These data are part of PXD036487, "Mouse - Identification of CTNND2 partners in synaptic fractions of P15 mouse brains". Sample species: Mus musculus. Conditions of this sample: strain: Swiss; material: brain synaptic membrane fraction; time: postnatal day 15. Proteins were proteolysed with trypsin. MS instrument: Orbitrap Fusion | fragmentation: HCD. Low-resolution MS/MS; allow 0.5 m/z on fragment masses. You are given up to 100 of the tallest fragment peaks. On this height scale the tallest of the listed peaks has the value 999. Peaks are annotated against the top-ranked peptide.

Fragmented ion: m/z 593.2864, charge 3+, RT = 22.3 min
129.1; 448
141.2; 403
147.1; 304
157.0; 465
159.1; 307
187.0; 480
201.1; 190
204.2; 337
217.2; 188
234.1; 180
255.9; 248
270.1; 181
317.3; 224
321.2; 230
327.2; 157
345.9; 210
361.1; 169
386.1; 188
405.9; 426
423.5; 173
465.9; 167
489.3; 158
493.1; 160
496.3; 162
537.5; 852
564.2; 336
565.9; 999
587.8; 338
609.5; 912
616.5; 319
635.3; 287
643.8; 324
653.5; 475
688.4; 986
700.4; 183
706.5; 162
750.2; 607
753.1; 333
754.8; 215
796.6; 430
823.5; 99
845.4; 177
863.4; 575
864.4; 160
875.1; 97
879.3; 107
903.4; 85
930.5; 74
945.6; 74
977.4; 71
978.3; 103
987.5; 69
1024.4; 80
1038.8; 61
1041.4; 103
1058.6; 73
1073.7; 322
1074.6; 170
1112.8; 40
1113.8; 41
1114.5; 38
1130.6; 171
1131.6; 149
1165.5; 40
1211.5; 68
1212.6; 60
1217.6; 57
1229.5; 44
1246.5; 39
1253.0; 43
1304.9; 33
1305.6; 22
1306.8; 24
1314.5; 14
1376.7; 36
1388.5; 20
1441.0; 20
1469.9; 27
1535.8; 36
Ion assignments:
y1-H2O	129.1
y1	147.1
a2	159.1
b2	187.0
y2-NH3	217.2
y2	234.1
y3	321.2
b4-NH3	386.1
y9(2+)	489.3
y10(2+)	537.5
y11(2+)	565.9
y12(2+)	609.5
y6	635.3
y14(2+)	688.4
y7	750.2
y15(2+)	753.1
y16(2+)	796.6
y8	863.4
y8+i	864.4
y10	1073.7
y10+i	1074.6
y11	1130.6
y11+i	1131.6
y12	1217.6
Likeliest peptide: ADSEASSGPLLDDKASSK
Confidence in the match: very strong, 99%
Modifications: none; Molecular formula: C72H120N20O32; Theoretical neutral mass: 1776.8378 Da; Mass error: -0.2 ppm; Share of listed intensity explained: 54%; Bond coverage: 13 of 17; Residues whose order the peaks leave open: A1-D2, A5-S6, D13-A15